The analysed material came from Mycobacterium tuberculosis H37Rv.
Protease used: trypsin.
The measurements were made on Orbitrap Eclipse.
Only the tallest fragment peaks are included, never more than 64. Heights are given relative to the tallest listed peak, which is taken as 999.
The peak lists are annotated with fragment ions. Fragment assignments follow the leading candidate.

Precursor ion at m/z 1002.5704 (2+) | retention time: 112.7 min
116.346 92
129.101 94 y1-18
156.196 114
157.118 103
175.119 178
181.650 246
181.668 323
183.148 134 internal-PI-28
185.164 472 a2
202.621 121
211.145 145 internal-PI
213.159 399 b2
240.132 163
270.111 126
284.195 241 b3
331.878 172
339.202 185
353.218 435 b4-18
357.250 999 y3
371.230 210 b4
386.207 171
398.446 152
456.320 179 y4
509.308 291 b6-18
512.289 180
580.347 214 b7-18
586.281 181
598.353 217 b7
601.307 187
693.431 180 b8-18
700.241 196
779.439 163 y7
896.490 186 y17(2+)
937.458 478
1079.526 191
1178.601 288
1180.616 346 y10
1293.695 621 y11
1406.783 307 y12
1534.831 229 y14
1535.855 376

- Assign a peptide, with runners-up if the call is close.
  {"VIASVGAILC(cam)QLDAHVPIK": 0.99}

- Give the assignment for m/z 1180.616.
  The m/z 1180.616 peak is y10, meaning the last 10 residues (CQLDAHVPIK), charge 1+.

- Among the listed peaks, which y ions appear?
  y3, y4, y7, y10, y11, y12, y14 and y17.

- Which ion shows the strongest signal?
  The peak at m/z 357.250 belongs to y3, i.e. the last 3 residues (PIK), charge 1+.

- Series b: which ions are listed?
  b2, b3, b4 and b7.